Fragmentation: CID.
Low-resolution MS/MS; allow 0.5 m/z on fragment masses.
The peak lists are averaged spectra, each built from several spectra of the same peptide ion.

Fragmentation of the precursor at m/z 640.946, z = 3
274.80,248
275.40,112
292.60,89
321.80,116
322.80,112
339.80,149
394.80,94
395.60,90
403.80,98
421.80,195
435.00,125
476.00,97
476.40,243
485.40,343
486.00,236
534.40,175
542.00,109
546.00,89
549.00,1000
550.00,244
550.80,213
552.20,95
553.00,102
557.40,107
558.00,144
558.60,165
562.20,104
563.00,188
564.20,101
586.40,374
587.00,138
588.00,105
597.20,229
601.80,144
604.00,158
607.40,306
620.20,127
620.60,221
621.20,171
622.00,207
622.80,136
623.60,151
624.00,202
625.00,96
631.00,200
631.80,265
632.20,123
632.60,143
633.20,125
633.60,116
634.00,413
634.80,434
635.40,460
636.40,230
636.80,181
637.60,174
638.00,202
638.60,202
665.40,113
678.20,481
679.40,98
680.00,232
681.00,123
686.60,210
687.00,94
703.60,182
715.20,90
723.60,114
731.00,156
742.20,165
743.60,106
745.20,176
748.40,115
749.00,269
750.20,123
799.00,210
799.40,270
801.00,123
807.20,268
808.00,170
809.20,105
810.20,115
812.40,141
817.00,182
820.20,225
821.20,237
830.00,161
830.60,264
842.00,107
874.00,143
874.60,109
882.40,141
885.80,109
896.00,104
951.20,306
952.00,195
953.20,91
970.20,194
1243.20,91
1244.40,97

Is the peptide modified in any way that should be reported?
The answer is no.

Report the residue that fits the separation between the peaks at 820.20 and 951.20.
The gap amounts to 131.00; the matching residue is methionine (M) at residue mass 131.04.

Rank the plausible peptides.
VYGDGAWAMYEEPNYR
Match probability: 99%

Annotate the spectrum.
549.00 [y4+] | 678.20 [y5+ +E] | 807.20 [y6+ +E] | 970.20 [y7+ +Y] | 586.40 [y9++ +AM] | 715.20 [y11++ +AW] | 743.60 [y12++ +G] | 435.00 [b4+] | 563.00 [b6+ +GA] | 820.20 [b8+ +WA] | 951.20 [b9+ +M] | 476.00 [b9++] | 686.60 [b12++ +YEE] | 874.00 [b15++ +PNY] | 634.80 [precursor-H2O+++] | 550.00 [y4+ 13C]

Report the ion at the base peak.
The peak at m/z 549.00 belongs to y4+, i.e. the last 4 residues (PNYR), charge 1+.